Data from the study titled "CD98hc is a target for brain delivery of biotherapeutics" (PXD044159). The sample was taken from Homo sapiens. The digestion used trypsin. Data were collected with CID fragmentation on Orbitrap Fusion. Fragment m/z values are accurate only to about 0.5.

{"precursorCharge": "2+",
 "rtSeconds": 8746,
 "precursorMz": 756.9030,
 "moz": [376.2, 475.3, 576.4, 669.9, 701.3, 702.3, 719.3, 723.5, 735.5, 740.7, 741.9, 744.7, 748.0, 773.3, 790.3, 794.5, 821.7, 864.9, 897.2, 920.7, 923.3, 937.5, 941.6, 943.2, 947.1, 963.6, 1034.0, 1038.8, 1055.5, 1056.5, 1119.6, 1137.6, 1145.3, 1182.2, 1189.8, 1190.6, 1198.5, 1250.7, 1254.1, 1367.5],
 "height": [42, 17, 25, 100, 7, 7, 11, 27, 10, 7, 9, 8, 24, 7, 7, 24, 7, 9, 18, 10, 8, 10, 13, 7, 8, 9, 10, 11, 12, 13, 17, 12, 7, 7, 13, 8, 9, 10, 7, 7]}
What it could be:
1. SSPWNFAFTVK[TMT6plex]: firm, 99%
Calculated mass: 1511.7976 Da
Explained intensity: 63%
Backbone bonds with an ion: 8 of 10
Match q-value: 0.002
From protein: Band 4.1-like protein 1 (EPB41L1, Q9H4G0)
Position in protein: 164-174
Taxon: Homo sapiens
Precursor neutral mass: 1511.791 Da
Assignments: 376.2 (y1); 475.3 (y2); 576.4 (y3); 669.9 (y9^2+); 701.3 (b6-H2O); 702.3 (b6-NH3); 719.3 (b6); 723.5 (y4); 748.0 (precursor-H2O^2+); 773.3 (b7-NH3); 790.3 (b7); 794.5 (y5); 937.5 (b8); 941.6 (y6); 1055.5 (y7); 1119.6 (b10-H2O); 1137.6 (b10)